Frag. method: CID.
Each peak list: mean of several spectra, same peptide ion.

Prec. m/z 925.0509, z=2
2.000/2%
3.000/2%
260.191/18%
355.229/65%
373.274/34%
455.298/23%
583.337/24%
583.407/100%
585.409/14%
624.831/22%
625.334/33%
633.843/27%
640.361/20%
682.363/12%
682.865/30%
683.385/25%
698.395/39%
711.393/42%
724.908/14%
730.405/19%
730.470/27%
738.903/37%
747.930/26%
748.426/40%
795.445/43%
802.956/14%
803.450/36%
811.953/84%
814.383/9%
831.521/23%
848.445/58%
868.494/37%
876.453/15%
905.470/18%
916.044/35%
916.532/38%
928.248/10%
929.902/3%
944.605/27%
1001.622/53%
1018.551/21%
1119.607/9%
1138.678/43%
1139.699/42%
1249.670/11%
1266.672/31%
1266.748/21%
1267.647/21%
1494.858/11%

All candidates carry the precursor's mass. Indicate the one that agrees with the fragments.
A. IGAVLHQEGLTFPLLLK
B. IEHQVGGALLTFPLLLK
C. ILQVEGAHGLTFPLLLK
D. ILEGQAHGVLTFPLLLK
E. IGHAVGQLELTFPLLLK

Best fit: C
b and y ions matched: 18 for A, 15 for B, 27 for C, 16 for D and 15 for E.

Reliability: confident
Labelled peaks: 260.19 (y2), 355.23 (b3), 373.27 (y3), 583.34 (b5), 583.41 (y5), 624.83 (b12-H2O^2+), 625.33 (b12-NH3^2+), 633.84 (b12^2+), 640.36 (b6), 682.36 (b13^2+), 698.40 (y13^2+), 711.39 (b7), 730.47 (y6), 738.90 (b14^2+), 747.93 (y14^2+), 748.43 (y14^2+ isotope), 795.45 (b15^2+), 802.96 (y15-H2O^2+), 803.45 (y15-NH3^2+), 811.95 (y15^2+), 831.52 (y7), 848.45 (b8), 868.49 (y16^2+), 905.47 (b9), 916.04 (precursor-H2O^2+), 916.53 (precursor-NH3^2+), 944.61 (y8), 1001.62 (y9), 1018.55 (b10), 1119.61 (b11), 1138.68 (y10), 1139.70 (y10 isotope), 1266.67 (b12), 1266.75 (y12), 1494.86 (y14)